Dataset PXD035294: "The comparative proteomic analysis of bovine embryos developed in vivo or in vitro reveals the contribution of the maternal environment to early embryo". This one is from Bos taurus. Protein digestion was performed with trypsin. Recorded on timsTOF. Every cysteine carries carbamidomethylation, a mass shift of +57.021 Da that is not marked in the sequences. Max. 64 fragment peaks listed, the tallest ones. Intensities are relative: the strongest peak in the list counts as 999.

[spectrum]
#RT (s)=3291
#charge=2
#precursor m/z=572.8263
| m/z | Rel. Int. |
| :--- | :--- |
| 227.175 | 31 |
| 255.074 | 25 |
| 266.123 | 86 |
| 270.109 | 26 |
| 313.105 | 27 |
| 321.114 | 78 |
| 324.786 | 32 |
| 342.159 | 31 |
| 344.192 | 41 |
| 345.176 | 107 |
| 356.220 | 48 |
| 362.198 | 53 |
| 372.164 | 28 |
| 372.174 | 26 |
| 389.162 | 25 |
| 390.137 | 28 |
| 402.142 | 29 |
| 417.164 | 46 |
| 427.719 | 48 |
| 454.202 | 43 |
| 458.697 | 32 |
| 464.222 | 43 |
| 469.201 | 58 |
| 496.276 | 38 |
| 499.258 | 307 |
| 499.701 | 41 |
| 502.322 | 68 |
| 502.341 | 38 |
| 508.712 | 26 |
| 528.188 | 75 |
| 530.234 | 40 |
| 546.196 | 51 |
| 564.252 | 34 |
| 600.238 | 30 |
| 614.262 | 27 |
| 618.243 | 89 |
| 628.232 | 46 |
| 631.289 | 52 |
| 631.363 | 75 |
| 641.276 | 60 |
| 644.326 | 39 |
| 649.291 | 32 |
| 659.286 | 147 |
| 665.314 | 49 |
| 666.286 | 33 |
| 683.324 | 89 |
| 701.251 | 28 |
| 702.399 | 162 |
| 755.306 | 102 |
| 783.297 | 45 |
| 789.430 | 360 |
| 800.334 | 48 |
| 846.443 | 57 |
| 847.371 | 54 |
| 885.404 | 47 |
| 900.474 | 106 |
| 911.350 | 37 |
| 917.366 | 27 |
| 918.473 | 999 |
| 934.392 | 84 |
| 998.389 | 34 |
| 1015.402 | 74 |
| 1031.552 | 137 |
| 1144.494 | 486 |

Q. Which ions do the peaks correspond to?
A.
m/z 502.322: y4
m/z 631.363: y5
m/z 702.399: y6
m/z 789.430: y7
m/z 918.473: y8
m/z 1031.552: y9
m/z 227.175: b2
m/z 356.220: b3
m/z 496.276: b5-18
m/z 372.174: EEL internal

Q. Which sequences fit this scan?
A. LIESAEELIK
Estimated confidence: firm
Not ruled out: -

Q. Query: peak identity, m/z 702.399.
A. Assignment for m/z 702.399: y6, i.e. the last 6 residues (AEELIK), charge 1+.